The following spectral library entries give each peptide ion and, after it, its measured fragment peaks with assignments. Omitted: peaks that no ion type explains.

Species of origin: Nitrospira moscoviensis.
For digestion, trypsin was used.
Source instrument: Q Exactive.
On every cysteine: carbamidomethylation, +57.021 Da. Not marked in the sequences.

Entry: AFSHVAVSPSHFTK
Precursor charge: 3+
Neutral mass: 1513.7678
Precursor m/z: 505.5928
# m/z intensidad asignación
110.071 0.48 Imm-H
120.081 0.40 Imm-F
129.102 1.00 y1-H2O
130.086 0.08 y1-NH3
147.112 0.10 y1
191.118 0.24 a2
219.116 0.07 b2
248.160 0.07 y2
324.166 0.11 int. SHV
358.688 0.09 y6++
469.216 0.08 int. PSHF
514.276 0.07 y4-H2O
542.269 0.14 b5
613.305 0.22 b6
619.314 0.13 y5
716.366 0.21 y6
803.390 0.10 y7
Probability correct: 0.99

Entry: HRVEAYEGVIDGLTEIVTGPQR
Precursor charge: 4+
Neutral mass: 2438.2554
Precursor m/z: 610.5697
# m/z intensidad asignación
175.119 0.24 y1
286.138 0.21 int. EGV
400.229 0.20 y3
443.211 0.09 b7++
457.249 0.73 y4
471.723 0.48 b8++
512.252 0.11 b9-H2O++
521.257 0.35 b9++
558.298 1.00 y5
635.313 0.17 b11++
635.816 0.27 b11++ iso1
657.365 0.69 y6
663.820 0.46 b12++
720.364 0.12 b13++
756.377 0.12 b6
761.883 0.21 b14-H2O++
770.449 0.32 y7
826.404 0.10 b15-H2O++
835.408 0.12 b15++
899.495 0.11 y8
942.436 0.21 b8
1000.541 0.09 y9
1041.509 0.24 b9
Probability correct: 0.99